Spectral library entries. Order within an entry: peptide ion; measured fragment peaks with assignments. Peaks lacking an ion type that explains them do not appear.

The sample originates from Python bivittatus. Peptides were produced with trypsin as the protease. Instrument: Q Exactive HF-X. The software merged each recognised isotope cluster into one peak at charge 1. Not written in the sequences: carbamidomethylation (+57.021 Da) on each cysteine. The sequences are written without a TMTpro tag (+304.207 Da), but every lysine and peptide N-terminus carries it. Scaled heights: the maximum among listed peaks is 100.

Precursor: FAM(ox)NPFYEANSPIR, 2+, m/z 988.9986
1) 120.081 24.3 = F immonium
2) 136.076 27.0 = Y immonium
3) 158.092 12.4 = y(1)-NH3
4) 175.119 63.6 = y(1)
5) 305.214 100.0 = cleaved tag
6) 368.230 18.5 = y(3)-NH3
7) 385.256 14.3 = y(3)
8) 424.288 51.9 = a(1)
9) 452.282 64.3 = b(1)
10) 523.320 35.2 = b(2)
11) 606.358 19.8 = b(3)-CH4SO
12) 657.367 37.3 = y(6)
13) 720.398 39.7 = b(4)-CH4SO
14) 784.395 15.5 = b(4)
15) 949.472 16.9 = y(8)
16) 964.525 12.8 = b(6)-CH4SO
17) 1028.521 11.6 = b(6)
18) 1096.543 13.1 = y(9)
19) 1191.579 21.0 = b(7)
20) 1193.594 72.2 = y(10)
21) 1307.642 33.9 = y(11)
22) 1390.670 58.9 = y(12)-CH4SO
23) 1461.709 74.5 = y(13)-CH4SO
Certainty: 99%

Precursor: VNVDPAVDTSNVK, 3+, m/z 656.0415
1) 141.102 6.0 = internal PA-CO
2) 169.097 13.3 = internal PA
3) 171.076 2.8 = internal TS-H2O
4) 185.092 1.9 = internal DP-CO
5) 186.124 2.0 = internal NV-CO
6) 189.087 2.6 = internal TS
7) 199.072 1.6 = internal DT-H2O
8) 202.082 2.5 = internal SN
9) 213.087 1.3 = internal DP
10) 214.119 1.3 = internal NV
11) 215.103 4.4 = internal VD
12) 217.082 3.6 = internal DT
13) 268.166 4.2 = internal PAV
14) 284.123 3.4 = internal DPA
15) 305.214 7.5 = cleaved tag
16) 376.288 2.5 = a(1)
17) 383.193 12.5 = internal VDPA
18) 404.283 11.2 = b(1)
19) 451.320 54.4 = y(1)
20) 518.326 16.2 = b(2)
21) 550.389 15.8 = y(2)
22) 589.399 3.1 = a(3)
23) 617.395 16.8 = b(3)
24) 664.432 12.6 = y(3)
25) 715.394 2.4 = b(4)-NH3
26) 732.422 100.0 = b(4)
27) 751.464 10.5 = y(4)
28) 829.473 26.5 = b(5)
29) 835.482 1.8 = y(5)-NH3
30) 852.512 4.7 = y(5)
31) 872.517 4.1 = a(6)
32) 900.512 35.2 = b(6)
33) 949.529 1.7 = y(6)-H2O
34) 950.513 4.3 = y(6)-NH3
35) 967.539 7.6 = y(6)
36) 999.580 8.8 = b(7)
37) 1066.608 1.4 = y(7)
38) 1114.607 3.9 = b(8)
Certainty: 99%

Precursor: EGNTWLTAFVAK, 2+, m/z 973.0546
1) 120.081 6.9 = F immonium
2) 305.214 16.1 = cleaved tag
3) 406.262 4.0 = a(1)
4) 434.257 23.2 = b(1)
5) 451.320 34.6 = y(1)
6) 491.279 3.0 = b(2)
7) 522.357 27.8 = y(2)
8) 605.321 10.7 = b(3)
9) 621.425 15.4 = y(3)
10) 678.374 3.2 = a(4)
11) 706.369 14.6 = b(4)
12) 768.494 15.8 = y(4)
13) 839.532 11.5 = y(5)
14) 864.454 8.3 = a(5)
15) 892.448 19.4 = b(5)
16) 940.578 17.2 = y(6)
17) 964.057 4.2 = p-H2O++
18) 964.550 7.0 = p-NH3++
19) 977.536 3.0 = a(6)
20) 1005.532 20.6 = b(6)
21) 1053.663 10.5 = y(7)
22) 1088.567 9.1 = b(7)-H2O
23) 1106.579 11.2 = b(7)
24) 1159.606 8.8 = b(8)-H2O
25) 1177.618 13.7 = b(8)
26) 1239.742 5.5 = y(8)
27) 1296.691 4.2 = a(9)
28) 1324.686 12.7 = b(9)
29) 1423.755 10.4 = b(10)
30) 1494.789 5.3 = b(11)
31) 1511.864 4.5 = y(11)
32) 1945.115 100.0 = p
Certainty: 99%